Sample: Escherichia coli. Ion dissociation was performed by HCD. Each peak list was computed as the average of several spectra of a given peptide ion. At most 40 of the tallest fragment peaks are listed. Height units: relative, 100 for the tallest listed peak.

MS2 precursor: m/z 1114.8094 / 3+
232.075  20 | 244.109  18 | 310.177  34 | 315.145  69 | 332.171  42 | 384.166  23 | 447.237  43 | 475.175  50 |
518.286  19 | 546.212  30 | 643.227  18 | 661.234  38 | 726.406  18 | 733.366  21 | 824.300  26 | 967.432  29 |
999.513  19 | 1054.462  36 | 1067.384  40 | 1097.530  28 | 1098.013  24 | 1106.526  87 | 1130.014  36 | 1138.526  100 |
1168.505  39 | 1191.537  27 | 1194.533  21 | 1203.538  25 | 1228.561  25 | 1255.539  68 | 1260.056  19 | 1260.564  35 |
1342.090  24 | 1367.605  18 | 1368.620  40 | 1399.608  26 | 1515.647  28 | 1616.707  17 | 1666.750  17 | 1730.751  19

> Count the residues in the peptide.
Its length is 29 residues.

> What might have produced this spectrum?
AGWC[+57.0215]ADYNEPTSFLNTM[+15.9949]LSNSSM[+15.9949]NTAHYK
How sure: high

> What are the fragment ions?
| m/z | ion |
|---|---|
| 232.075 | internal C[+57.0215]A |
| 244.109 | internal GW |
| 310.177 | y2 |
| 315.145 | b3 |
| 447.237 | y3 |
| 475.175 | b4 |
| 546.212 | b5 |
| 643.227 | b6-H2O |
| 661.234 | b6 |
| 733.366 | y6 |
| 824.300 | b7 |
| 967.432 | y8 |
| 1054.462 | y9 |
| 1067.384 | b9 |
| 1106.526 | y20-CH4SO²⁺ |
| 1130.014 | y20-NH3²⁺ |
| 1138.526 | y20²⁺ |
| 1168.505 | y10 |
| 1191.537 | y11-CH4SO |
| 1194.533 | y21-NH3²⁺ |
| 1255.539 | y11 |
| 1260.056 | y22²⁺ |
| 1260.564 | y22²⁺ iso1 |
| 1368.620 | y12 |
| 1515.647 | y13 |
| 1616.707 | y14 |
| 1666.750 | y15-CH4SO |
| 1730.751 | y15 |